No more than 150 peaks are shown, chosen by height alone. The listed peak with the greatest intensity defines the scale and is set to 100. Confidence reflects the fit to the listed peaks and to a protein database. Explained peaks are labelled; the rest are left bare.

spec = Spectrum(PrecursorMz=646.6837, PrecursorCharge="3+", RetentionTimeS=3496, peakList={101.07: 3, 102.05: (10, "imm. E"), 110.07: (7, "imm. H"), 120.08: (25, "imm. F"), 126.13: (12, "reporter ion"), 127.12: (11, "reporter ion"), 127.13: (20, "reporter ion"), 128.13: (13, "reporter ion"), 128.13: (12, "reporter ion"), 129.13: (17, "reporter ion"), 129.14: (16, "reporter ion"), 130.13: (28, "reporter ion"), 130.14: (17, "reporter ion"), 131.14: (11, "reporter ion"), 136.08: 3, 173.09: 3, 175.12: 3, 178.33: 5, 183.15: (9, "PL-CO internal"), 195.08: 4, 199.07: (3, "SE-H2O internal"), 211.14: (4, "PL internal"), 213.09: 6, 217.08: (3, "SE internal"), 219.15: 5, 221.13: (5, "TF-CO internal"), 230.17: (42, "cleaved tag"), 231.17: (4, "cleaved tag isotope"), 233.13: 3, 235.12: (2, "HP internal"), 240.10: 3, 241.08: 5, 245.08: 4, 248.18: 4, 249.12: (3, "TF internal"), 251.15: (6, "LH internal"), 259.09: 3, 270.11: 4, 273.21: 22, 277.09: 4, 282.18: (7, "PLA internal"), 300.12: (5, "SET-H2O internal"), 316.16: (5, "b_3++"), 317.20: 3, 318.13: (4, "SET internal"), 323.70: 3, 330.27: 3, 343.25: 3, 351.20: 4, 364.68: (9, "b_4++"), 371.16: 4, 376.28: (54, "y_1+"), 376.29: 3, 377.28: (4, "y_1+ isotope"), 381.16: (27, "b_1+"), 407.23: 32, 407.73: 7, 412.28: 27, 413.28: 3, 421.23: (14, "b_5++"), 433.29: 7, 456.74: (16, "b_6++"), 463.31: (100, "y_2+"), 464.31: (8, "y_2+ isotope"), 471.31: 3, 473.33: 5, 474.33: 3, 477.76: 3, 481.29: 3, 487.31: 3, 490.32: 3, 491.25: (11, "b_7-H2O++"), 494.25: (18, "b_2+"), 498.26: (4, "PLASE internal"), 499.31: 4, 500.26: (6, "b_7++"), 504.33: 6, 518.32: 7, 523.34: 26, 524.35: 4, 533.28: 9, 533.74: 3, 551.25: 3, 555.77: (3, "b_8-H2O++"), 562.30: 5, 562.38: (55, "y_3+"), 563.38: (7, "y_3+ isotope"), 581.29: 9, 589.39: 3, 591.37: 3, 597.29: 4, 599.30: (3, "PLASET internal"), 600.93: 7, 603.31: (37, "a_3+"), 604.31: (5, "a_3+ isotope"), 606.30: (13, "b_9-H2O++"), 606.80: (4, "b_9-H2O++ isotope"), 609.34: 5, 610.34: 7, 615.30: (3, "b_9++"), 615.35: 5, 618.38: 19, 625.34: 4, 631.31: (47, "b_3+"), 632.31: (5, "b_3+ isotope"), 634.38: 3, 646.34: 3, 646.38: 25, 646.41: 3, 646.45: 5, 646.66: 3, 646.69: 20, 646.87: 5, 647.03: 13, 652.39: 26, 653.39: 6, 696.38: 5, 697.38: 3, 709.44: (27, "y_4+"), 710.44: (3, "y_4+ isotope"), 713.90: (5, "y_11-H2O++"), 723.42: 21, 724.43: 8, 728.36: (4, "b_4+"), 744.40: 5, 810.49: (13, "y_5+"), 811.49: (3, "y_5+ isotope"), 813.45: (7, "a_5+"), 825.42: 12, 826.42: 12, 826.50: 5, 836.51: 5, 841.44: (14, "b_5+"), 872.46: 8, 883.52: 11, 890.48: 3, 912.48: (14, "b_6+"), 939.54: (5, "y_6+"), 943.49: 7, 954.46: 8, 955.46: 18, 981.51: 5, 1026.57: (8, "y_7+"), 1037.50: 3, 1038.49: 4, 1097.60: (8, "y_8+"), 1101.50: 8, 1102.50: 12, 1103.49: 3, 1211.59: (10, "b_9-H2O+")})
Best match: (+229.16)-C(+47.98)LHPLASETFVSK(+229.16) - 0.90
Theoretical neutral mass: 1937.0334 Da | Precursor error: -2.1 ppm | Matched intensity: 59% | Source protein: Four and a half LIM domains protein 1 (Fhl1, P97447) | Position in protein: 71-83 | Taxon: Mus musculus | Neutral mass: 1937.029 Da

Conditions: The sample is from Mus musculus. The study asks how the natural compound Corylin delays aging in mice, using proteome, phosphoproteome and lysine acetylome profiling of quadriceps, kidney and liver from male and female mice. Young, aged, and aged Corylin-treated mice are compared, with samples multiplexed by TMT 10-plex labeling alongside a pooled reference channel. These runs are the phosphoproteome part. Experimental condition: strain: C57BL/6J; material: quadriceps muscle; extract: TiO2 phosphopeptide enrichment (acetyl-lysine flow-through); sex: female; mixed groups: young, aged, aged + Corylin, pooled reference. The digest was prepared with trypsin. The spectra were recorded on Orbitrap Fusion Lumos.